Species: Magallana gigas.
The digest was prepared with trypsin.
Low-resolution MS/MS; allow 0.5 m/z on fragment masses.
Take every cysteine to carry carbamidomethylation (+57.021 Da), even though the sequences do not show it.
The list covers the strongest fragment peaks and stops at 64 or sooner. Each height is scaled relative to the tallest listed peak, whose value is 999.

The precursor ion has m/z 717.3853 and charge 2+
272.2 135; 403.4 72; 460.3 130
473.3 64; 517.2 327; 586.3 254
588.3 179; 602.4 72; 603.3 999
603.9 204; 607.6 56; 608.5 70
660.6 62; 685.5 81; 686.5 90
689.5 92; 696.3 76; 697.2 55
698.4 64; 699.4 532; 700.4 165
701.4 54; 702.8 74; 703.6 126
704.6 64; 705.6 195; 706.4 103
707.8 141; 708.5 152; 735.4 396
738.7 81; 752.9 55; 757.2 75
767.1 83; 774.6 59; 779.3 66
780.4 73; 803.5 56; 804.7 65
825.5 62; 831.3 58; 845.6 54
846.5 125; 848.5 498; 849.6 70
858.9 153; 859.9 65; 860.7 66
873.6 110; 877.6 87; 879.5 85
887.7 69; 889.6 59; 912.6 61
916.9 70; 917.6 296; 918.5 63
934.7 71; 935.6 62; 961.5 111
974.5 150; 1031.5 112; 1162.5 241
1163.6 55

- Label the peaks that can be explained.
  y2 +PR = 272.2, y3 +M = 403.4, y4 +G = 460.3, y5 +G = 517.2, y6 +A = 588.3, y7 +F = 735.4, y8 +I = 848.5, y9 +I = 961.5, y11++ +PF = 603.3, b4 = 473.3, b5 +I = 586.3, b6 +I = 699.4, b7 +F = 846.5, b8 +A = 917.6, b9 +G = 974.5, b10 +G = 1031.5, b11 +M = 1162.5, prec-H2O++ = 708.5, b6 M+1 = 700.4, y8 M+1 = 849.6, b8 M+1 = 918.5, b11 M+1 = 1163.6

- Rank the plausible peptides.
  LDPFIIFAGGMPR 0.99

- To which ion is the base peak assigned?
  Assignment for m/z 603.3: y11++, i.e. the last 11 residues (PFIIFAGGMPR), charge 2+.